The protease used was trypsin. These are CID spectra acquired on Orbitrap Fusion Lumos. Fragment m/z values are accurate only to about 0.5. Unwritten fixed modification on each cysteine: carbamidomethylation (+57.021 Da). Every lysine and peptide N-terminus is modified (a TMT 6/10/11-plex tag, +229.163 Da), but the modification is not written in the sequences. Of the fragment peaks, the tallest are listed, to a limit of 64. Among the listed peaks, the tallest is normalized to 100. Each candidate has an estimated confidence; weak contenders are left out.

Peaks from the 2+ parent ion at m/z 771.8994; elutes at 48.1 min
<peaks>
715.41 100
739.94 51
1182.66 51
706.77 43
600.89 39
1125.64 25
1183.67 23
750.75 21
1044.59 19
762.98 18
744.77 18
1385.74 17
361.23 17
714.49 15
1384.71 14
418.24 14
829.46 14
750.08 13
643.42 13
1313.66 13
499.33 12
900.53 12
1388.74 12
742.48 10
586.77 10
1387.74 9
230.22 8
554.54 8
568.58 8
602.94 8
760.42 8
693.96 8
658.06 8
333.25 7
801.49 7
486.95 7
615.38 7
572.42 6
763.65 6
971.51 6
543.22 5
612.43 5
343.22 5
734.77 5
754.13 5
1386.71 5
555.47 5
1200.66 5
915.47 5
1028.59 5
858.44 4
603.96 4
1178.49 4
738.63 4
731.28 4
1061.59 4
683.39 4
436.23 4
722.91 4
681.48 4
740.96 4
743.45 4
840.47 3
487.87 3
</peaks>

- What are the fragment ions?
  343.22 (y3 +PNL), 499.33 (y4 +R), 742.48 (y7 +GGE), 829.46 (y8 +S), 900.53 (y9 +A), 971.51 (y10 +A), 1028.59 (y11 +G), 1125.64 (y12 +P), 1182.66 (y13 +G), 361.23 (b1 +M), 418.24 (b2 +G), 572.42 (b4 +PG), 643.42 (b5 +A), 714.49 (b6 +A), 801.49 (b7 +S), 858.44 (b8 +G), 915.47 (b9 +G), 1044.59 (b10 +E), 1200.66 (b11 +R), 600.89 (b11^2), 706.77 (b13^2 +PN), 840.47 (b8-H2O), 333.25 (a1), 615.38 (a5), 554.54 (y12-H2O^2 or b4-H2O), 762.98 (p-H2O^2), 743.45 (y7 M+1)

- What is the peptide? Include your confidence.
  MGPGAASGGERPNL
Certainty: high, 99%

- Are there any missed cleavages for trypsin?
  It has none.